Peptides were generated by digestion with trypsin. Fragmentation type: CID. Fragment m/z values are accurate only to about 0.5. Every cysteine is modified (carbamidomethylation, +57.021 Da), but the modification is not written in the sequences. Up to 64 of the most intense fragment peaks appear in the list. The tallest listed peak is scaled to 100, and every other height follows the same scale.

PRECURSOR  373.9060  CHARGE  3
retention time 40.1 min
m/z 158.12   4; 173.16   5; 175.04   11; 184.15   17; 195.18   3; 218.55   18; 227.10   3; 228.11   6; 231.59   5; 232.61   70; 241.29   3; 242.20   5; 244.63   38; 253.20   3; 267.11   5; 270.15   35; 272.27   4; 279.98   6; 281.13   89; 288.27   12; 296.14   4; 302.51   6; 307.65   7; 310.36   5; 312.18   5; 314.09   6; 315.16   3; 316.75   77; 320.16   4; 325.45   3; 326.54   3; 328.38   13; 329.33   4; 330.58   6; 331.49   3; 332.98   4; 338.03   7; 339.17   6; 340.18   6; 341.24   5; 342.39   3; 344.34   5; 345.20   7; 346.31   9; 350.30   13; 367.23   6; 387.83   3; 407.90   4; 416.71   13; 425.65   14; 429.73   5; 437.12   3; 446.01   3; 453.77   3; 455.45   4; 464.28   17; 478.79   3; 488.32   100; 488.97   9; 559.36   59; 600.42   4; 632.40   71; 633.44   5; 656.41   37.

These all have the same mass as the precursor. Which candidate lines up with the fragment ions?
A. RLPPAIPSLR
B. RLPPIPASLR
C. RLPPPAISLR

Candidate C, RLPPPAISLR. The b and y ion matches total 11 for A, 14 for B and 18 for C.

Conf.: secure
Fragment annotation:
y1 175.04
b3++ 184.15
b4++ 232.61
a2 242.20
y4++ 244.63
b2-NH3 253.20
b2 270.15
b5++ 281.13
y2 288.27
b6++ 316.75
b3-NH3 350.30
b3 367.23
b8++ or y8-H2O++ 416.71
y8++ 425.65
b4 464.28
y4 488.32
y5 559.36
b6 632.40
b6 isotope 633.44
y6 656.41